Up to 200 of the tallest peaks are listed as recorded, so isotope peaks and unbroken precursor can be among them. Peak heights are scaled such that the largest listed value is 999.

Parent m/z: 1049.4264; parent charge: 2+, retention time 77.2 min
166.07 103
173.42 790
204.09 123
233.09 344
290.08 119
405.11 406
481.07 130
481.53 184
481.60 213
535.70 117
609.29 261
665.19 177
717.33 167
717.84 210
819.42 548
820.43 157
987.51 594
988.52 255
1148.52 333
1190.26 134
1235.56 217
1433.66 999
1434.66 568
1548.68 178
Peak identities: 609.29 y5+, 819.42 y7+ +PI, 987.51 y9+ +PA, 1148.52 y10+ +C[+58.0055], 1235.56 y11+ +S, 1433.66 y13+ +PT, 717.33 y13++, 1548.68 y14+ +D, 665.19 b5+, 233.09 a2+, 290.08 int(C[+58.0055]Q), 405.11 int(C[+58.0055]QD), 717.84 y13++ 13C, 820.43 y7+ 13C, 988.52 y9+ 13C, 1434.66 y13+ 13C
Top hit: C[+58.0055]VC[+58.0055]QDPTSC[+58.0055]PAPIGEFEK - fairly confident
Modified residues: carboxymethylation on C1, carboxymethylation on C3 and carboxymethylation on C9 | Monoisotopic mass: 2096.8377 Da | Precursor mass error: +0.3 ppm | Share of listed intensity explained: 76% | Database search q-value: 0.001 | Protein's organism: Homo sapiens

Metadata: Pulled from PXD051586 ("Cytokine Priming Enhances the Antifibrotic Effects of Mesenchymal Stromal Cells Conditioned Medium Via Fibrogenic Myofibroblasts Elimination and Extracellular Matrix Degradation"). The sample was sourced from Homo sapiens. The sample: strain: adipose-derived mesenchymal stromal cells; material: conditioned medium; treatment: none (resting); extract: proteins retained on 3 kDa filter. The protein sample was treated with trypsin for digestion. The experiment used Orbitrap Fusion as its mass spectrometer.